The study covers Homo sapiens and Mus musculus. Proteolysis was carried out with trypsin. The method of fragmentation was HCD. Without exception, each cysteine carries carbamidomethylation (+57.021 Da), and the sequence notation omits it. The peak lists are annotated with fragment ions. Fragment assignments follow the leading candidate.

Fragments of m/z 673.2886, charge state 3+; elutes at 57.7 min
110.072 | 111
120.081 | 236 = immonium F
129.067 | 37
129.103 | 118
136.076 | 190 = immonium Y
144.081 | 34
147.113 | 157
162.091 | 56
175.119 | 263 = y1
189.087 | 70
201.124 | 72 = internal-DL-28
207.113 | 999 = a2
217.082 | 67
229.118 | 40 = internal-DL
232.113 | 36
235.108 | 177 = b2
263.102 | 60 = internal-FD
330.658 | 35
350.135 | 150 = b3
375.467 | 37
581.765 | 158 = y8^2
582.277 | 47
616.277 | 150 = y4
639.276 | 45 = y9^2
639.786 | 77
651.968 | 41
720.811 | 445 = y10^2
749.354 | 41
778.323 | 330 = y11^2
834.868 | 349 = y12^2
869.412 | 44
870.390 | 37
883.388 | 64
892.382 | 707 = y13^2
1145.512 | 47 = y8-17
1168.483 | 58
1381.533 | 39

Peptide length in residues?
Residues: 15.

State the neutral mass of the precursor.
The expression (m/z − 1.00728) × 3 evaluates to 2016.844 Da.

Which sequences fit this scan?
- SFDLDYDFQRDYYDR - 0.99